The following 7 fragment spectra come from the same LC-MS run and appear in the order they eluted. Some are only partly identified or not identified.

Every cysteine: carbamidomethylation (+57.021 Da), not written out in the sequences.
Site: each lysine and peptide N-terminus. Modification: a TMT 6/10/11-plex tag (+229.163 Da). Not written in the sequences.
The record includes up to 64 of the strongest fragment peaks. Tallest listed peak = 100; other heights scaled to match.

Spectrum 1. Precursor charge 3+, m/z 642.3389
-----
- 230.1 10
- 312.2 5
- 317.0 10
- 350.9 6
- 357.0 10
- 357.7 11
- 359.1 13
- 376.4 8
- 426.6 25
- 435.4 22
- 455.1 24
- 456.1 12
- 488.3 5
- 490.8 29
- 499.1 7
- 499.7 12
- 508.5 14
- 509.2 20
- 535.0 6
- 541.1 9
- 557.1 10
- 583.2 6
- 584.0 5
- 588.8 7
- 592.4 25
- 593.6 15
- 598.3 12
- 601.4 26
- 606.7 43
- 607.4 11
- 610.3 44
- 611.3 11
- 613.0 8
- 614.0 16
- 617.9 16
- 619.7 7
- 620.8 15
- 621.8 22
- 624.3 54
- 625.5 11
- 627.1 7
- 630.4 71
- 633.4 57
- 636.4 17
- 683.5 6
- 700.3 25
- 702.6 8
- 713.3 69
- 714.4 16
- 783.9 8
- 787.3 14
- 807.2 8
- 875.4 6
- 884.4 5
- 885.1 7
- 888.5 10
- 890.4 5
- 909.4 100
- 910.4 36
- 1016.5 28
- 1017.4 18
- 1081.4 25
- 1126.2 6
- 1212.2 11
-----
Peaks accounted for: y_3 at 359.1, y_8^2+ or b_2-H2O at 455.1, y_4 at 488.3, b_7-H2O^2+ at 499.7, b_7^2+ at 509.2, b_8^2+ at 557.1, b_3-H2O at 583.2, b_3 at 601.4, b_9^2+ at 606.7, parent-H2O^3+ at 636.4, b_4 at 700.3, y_6 at 713.3, y_6 iso1 at 714.4, b_12^2+ at 783.9, b_5 at 787.3, b_6 at 888.5, y_8 at 909.4, y_8 iso1 at 910.4, b_7 at 1016.5, b_7 iso1 at 1017.4
Hits:
1. QN(+0.98)QVSTQPVPQEPSR (0.70)
2. QNQ(+0.98)VSTQPVPQEPSR (0.15)
3. Q(+0.98)NQVSTQPVPQEPSR (0.10)
These differ only in where the modification sits.
Source protein: Catenin delta-2 (Ctnnd2, O35927)
Position in protein: 1159-1173
Protein's organism: Mus musculus

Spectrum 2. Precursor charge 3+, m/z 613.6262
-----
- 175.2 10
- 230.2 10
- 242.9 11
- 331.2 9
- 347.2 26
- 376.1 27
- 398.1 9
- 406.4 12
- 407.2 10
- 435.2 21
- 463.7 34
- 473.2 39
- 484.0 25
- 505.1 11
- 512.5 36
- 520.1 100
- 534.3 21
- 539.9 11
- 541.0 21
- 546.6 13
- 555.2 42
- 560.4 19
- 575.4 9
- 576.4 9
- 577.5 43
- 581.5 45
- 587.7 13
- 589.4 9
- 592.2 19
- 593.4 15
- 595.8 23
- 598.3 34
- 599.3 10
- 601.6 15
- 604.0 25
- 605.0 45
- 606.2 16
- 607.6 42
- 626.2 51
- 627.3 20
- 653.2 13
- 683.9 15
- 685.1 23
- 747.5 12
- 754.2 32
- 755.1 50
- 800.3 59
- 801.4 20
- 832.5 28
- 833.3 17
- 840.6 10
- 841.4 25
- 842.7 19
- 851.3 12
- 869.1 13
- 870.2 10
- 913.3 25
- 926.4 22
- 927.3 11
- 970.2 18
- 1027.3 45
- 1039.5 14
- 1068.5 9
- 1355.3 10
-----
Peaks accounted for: y_1 at 175.2, a_1 at 331.2, y_10^3+ or y_3 at 347.2, y_7^2+ at 406.4, y_8^2+ at 435.2, y_9^2+ at 463.7, b_2 at 473.2, y_4 at 484.0, b_8-H2O^2+ at 505.1, y_10^2+ at 520.1, y_5 at 555.2, y_11^2+ at 577.5, b_9-H2O^2+ at 598.3, y_6 at 626.2, y_6 iso1 at 627.3, y_13^2+ at 683.9, b_4 at 685.1, b_5 at 800.3, b_5 iso1 at 801.4, b_6 at 913.3, y_9 at 926.4, y_9 iso1 at 927.3, b_7 at 970.2, b_8 at 1027.3, y_10 at 1039.5
Hits:
1. ENPN(+0.98)DLGGWAAHGDR (0.98)
Source protein: Reticulon-3 (Rtn3, Q9ES97)
Position in protein: 254-268
Protein's organism: Mus musculus
Order not shown by the fragments: E1-N2, P3-N4, H12-D14

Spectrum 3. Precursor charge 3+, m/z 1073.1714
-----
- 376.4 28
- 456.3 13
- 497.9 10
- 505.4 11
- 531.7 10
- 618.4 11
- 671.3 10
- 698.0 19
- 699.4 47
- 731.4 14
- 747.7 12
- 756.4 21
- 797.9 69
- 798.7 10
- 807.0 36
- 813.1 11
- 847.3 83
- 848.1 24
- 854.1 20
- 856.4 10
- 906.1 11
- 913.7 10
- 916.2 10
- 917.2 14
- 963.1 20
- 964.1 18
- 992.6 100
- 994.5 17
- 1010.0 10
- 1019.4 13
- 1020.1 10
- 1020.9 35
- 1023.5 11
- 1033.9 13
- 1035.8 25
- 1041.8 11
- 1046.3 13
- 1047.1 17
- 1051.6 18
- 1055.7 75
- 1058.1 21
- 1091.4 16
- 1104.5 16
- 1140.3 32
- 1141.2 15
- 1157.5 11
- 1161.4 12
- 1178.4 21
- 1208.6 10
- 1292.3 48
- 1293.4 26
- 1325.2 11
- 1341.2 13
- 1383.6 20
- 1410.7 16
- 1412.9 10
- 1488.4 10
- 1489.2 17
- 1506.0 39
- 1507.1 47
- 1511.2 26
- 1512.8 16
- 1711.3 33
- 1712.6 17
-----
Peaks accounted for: a_4 at 671.3, b_4 at 699.4, b_12^2+ at 807.0, b_13-H2O^2+ at 847.3, y_15^2+ at 854.1, b_13^2+ at 856.4, b_14^2+ at 913.7, y_8 at 992.6, b_7-H2O at 994.5, b_16^2+ at 1020.9, y_9 at 1091.4, b_18-H2O^2+ at 1104.5, b_8 at 1140.3, b_8 iso1 at 1141.2, b_19^2+ at 1157.5, y_10-NH3 at 1161.4, y_10 at 1178.4, y_11 at 1292.3, y_11 iso1 at 1293.4, b_10 at 1383.6
Hits:
1. LENLPDTQDQQTVDVNSVSEEN(+0.98)ENNR (0.40)
2. LENLPDTQDQQTVDVNSVSEENENN(+0.98)R (0.30)
3. LENLPDTQDQQTVDVNSVSEENEN(+0.98)NR (0.15)
These differ only in where the modification sits.
Source protein: STE20-like serine/threonine-protein kinase (Slk, O54988)
Position in protein: 428-453
Protein's organism: Mus musculus

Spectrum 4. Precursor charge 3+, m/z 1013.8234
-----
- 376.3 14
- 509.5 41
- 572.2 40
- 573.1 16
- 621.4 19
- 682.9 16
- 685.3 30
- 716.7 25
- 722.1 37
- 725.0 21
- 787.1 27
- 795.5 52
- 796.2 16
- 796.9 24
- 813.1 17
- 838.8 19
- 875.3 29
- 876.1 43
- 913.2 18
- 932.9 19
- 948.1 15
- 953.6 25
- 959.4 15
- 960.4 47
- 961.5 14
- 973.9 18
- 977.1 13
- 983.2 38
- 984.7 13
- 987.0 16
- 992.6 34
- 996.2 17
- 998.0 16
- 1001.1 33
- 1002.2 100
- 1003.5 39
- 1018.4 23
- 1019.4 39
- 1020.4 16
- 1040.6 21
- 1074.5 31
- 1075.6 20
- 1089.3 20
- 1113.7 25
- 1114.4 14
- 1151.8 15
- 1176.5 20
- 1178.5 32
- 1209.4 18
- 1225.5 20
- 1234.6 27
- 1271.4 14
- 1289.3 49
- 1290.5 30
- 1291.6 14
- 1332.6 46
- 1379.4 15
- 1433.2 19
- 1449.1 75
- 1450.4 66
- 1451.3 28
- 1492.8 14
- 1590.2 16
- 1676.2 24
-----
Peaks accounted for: y_1 at 376.3, b_3 at 572.2, b_3 iso1 at 573.1, b_4 at 685.3, y_4 at 722.1, y_12^2+ at 795.5, b_12^2+ at 838.8, y_13^2+ at 875.3, y_14^2+ at 932.9, b_6 at 960.4, b_6 iso1 at 961.5, y_15-H2O^2+ at 973.9, y_15^2+ at 983.2, y_7 at 1018.4, b_7 at 1074.5, b_7 iso1 at 1075.6, y_17^2+ at 1113.7, b_19^2+ at 1209.4, y_19-NH3^2+ or y_19-H2O^2+ at 1225.5, y_19^2+ at 1234.6, b_21^2+ at 1332.6
Hits:
1. NEVLQFNTNCPECNAPAQTNMK isolated at M+1 (0.60)
2. NEVLQFNTN(+0.98)CPECNAPAQTNMK (0.20)
3. NEVLQFN(+0.98)TNCPECNAPAQTNMK (0.15)
The extra dalton could be deamidation or an isotope peak.
Source protein: Zinc finger protein ZPR1 (Zpr1, Q62384)
Position in protein: 250-271
Protein's organism: Mus musculus

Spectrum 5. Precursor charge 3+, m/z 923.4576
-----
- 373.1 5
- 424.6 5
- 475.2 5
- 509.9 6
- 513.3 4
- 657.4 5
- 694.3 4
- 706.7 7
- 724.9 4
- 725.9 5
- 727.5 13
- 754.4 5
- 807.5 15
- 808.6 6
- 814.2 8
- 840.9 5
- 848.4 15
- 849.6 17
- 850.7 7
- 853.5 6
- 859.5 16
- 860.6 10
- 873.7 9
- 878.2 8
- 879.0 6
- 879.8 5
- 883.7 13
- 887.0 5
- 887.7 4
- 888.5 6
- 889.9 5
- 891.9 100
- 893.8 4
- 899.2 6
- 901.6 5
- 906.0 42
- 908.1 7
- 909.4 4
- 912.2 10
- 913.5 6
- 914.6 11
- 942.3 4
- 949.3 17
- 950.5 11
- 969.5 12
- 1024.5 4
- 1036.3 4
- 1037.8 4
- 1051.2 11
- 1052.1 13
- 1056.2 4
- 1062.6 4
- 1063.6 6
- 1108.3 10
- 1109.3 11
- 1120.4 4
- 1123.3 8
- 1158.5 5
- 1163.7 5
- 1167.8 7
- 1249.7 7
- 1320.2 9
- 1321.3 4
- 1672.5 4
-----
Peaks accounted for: y_3 at 373.1, y_7^2+ at 424.6, y_8^2+ at 475.2, y_4 at 509.9, b_4 at 694.3, y_12^2+ at 724.9, b_5 at 807.5, b_5 iso1 at 808.6, y_7 at 848.4, y_15^2+ at 859.5, y_8 at 949.3, y_8 iso1 at 950.5, y_18^2+ at 1037.8, b_7 at 1051.2, y_9 at 1062.6, b_8 at 1108.3, b_10 at 1320.2, b_10 iso1 at 1321.3
Hits:
1. ESTFLDEGPN(+0.98)EQEITPLQHTPR (0.60)
2. ESTFLDEGPNEQ(+0.98)EITPLQHTPR (0.20)
3. ESTFLDEGPNEQEITPLQ(+0.98)HTPR (0.05)
These differ only in where the modification sits.
Source protein: Microtubule-associated protein 1A (Map1a, Q9QYR6)
Position in protein: 1698-1719
Protein's organism: Mus musculus

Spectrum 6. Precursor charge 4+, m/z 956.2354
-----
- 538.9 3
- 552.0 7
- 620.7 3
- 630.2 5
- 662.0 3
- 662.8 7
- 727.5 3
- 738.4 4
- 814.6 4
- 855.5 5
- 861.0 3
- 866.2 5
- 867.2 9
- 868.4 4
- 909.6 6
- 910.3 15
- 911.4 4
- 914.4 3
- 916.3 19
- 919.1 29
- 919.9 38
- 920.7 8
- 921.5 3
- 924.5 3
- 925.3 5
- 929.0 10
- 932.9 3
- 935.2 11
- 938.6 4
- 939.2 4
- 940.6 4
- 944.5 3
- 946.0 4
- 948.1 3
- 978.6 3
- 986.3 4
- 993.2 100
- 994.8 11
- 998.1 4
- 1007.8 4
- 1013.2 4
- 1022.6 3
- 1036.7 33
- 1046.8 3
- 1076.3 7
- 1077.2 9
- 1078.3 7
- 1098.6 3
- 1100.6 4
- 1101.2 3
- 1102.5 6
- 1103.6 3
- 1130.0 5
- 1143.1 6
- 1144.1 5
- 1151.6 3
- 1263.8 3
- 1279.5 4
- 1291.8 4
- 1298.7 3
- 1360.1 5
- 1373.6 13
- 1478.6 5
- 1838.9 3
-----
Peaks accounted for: y_10^2+ at 620.7, b_4 at 630.2, y_7 at 867.2, b_15^2+ at 919.1, y_16-H2O^2+ at 935.2, y_16^2+ at 944.5, y_17^2+ at 993.2, y_18^2+ at 1036.7, y_9 at 1077.2, y_9 iso1 at 1078.3, y_19^2+ at 1100.6, b_9 at 1102.5, b_9 iso1 at 1103.6, y_23^2+ at 1360.1
Hits:
1. ITSVSTGNLCTEEQSPPPRPEAYPIPTQ(+0.98)TYTR isolated at M+1 (0.45)
2. ITSVSTGNLCTEEQSPPPRPEAYPIPTQTYTR isolated at M+2 (0.15)
The extra dalton could be deamidation or an isotope peak.

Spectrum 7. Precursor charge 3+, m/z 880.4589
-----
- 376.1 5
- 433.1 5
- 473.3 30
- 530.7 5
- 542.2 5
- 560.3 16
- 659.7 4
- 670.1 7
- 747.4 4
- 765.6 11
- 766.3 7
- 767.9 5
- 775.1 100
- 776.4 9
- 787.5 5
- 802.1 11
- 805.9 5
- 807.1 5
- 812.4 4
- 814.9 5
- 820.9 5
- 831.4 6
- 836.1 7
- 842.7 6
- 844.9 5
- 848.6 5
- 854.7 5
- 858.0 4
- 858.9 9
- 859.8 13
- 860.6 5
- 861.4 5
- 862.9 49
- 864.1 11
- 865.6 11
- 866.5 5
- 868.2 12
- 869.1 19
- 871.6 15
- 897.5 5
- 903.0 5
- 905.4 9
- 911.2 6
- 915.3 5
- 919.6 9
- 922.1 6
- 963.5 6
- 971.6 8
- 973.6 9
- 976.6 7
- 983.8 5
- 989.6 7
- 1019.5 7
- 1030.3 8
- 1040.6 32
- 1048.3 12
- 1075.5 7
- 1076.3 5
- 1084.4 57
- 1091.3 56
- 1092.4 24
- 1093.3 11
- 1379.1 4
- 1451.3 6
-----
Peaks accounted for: y_1 at 376.1, y_2 at 473.3, y_3 at 560.3, y_12^2+ at 775.1, y_5 at 802.1, y_13-H2O^2+ at 858.9, b_13^2+ at 862.9, y_13^2+ at 868.2, y_6-H2O at 897.5, b_6 at 905.4, b_14^2+ at 919.6, b_15^2+ at 976.6, b_16^2+ at 1040.6, b_17^2+ at 1084.4, b_7 at 1091.3, b_7 iso1 at 1092.4
Hits:
1. QVDEGM(+15.99)WPPPN(+0.98)NLLNQSPK (0.55)
2. QVDEGM(+15.99)WPPPNN(+0.98)LLNQSPK (0.35)
These differ only in where the modification sits.
Source protein: SRC kinase signaling inhibitor 1 (Srcin1, Q9QWI6)
Position in protein: 895-913
Protein's organism: Mus musculus

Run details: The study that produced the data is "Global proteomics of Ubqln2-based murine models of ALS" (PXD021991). Species listed for the study: Homo sapiens and Mus musculus. Recorded for this sample: material: hippocampus; tmt channels: Ubqln2 knockout and wild type littermates mixed; method: TMT10-plex SPS-MS3, Orbitrap Fusion; fraction: 5. The digestion used trypsin. Fragment ions were generated by CID. Low-resolution MS/MS; allow 0.5 m/z on fragment masses.